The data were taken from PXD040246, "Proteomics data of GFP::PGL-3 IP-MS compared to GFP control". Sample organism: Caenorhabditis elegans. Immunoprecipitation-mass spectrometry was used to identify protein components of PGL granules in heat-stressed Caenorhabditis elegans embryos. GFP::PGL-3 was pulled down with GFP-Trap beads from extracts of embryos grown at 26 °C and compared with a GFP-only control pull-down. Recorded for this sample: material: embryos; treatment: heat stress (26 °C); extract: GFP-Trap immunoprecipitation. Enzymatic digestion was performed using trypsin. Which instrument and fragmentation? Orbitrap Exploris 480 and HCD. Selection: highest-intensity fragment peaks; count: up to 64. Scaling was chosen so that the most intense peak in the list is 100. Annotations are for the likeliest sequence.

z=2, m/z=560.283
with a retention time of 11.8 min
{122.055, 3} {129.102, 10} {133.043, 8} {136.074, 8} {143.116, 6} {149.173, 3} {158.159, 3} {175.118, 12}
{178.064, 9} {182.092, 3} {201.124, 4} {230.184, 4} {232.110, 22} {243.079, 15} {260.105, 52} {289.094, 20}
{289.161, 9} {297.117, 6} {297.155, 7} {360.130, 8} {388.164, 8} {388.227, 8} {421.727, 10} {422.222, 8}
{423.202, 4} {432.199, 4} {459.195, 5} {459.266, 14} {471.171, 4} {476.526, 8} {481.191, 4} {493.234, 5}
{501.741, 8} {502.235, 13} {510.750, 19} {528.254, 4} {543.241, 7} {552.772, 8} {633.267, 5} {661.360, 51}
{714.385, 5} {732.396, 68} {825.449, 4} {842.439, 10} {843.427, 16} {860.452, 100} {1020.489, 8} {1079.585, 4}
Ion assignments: y1 at 175.118 | y2 at 289.161 | y3 at 388.227 | y4 at 459.266 | y6 at 661.360 | y7 at 732.396 | y8 at 860.452 | y9 at 1020.489 | y9 2+ at 510.750 | b2 at 260.105 | b3 at 388.164 | b4 at 459.195 | y7-H2O at 714.385 | y8-H2O at 842.439 | y8-NH3 at 843.427 | y8-H2O 2+ at 421.727 | y8-NH3 2+ at 422.222 | y9-H2O 2+ at 501.741 | y9-NH3 2+ at 502.235 | a2 at 232.110 | internal C(+57.02)Q at 289.094 | internal C(+57.02)QA at 360.130 | immonium C(cam) at 133.043
Call: VC(+57.02)QATTAVNR (99%)
Modifications: carbamidomethylation on C2; Explained intensity: 77%; Taxon: Caenorhabditis elegans; Precursor neutral mass: 1118.551 Da; Stretches of unproven order: none